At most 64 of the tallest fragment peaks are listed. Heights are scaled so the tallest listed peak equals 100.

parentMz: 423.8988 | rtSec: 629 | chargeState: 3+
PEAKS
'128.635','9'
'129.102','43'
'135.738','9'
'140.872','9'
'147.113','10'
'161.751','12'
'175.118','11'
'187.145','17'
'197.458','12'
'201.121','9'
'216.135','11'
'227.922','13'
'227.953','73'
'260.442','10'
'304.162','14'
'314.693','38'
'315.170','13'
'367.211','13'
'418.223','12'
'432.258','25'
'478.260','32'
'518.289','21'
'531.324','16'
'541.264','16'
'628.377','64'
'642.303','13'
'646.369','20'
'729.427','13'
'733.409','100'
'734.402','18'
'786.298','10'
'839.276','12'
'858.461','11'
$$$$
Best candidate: KADPETPVKER
Probability: 99%
Other contenders: none found
Chemical formula: C54H92N16O19
Calculated mass: 1268.6725 Da
Precursor mass error: +1.7 ppm
Intensity explained: 39%
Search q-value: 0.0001
Observed mass: 1268.675 Da
Fragment assignments: 175.12 (y1) | 304.16 (y2) | 314.69 (y5++) | 315.17 (b3) | 418.22 (p-NH3+++) | 432.26 (y3) | 478.26 (y8++) | 531.32 (y4) | 541.26 (b5) | 628.38 (y5) | 642.30 (b6) | 729.43 (y6) | 858.46 (y7)

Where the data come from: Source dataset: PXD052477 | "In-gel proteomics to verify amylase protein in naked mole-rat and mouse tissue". Organisms in this study: Mus musculus and Heterocephalus glaber. Sample details: extract: in-gel tryptic digest. Proteins were subjected to digestion with trypsin. The mass spectrometer used was Orbitrap Exploris 480, with HCD as the fragmentation method.